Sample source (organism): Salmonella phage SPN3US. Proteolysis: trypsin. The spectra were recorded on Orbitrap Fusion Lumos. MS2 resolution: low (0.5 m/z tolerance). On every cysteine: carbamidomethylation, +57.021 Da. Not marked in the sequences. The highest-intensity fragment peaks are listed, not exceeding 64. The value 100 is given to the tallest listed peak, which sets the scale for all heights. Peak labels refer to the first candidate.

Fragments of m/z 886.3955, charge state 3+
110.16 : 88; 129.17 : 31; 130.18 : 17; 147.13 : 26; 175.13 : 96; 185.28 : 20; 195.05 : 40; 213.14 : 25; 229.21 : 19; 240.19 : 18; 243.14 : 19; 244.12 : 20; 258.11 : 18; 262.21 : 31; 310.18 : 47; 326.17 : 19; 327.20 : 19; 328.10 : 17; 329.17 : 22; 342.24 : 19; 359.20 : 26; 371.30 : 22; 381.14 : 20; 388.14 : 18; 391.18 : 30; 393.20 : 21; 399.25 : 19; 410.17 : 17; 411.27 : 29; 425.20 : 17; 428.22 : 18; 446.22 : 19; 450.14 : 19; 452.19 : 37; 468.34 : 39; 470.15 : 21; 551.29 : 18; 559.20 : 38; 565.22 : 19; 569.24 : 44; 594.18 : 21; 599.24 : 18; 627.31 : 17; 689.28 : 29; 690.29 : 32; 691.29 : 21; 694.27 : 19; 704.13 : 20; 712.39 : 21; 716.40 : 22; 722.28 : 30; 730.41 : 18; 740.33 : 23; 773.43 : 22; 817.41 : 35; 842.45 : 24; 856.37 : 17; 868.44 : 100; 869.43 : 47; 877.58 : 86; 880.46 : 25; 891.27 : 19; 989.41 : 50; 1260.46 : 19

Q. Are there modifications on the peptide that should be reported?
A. No reportable modification.

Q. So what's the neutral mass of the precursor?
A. A neutral mass of 2656.165 Da follows from (m/z − 1.00728) × 3.

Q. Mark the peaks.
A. 110.16 imm. H; 175.13 y1; 195.05 b2; 244.12 y2-H2O; 262.21 y2; 310.18 b3; 381.14 b4; 391.18 y3; 452.19 b5; 565.22 b6; 817.41 y14++; 880.46 precursor-H2O+++; 989.41 y18++; 1260.46 y24++

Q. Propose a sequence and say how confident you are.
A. HGDAALDAASDSVRPLTPCGCDESR (secure)

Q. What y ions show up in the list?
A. y1, y2, y3, y14, y18 and y24.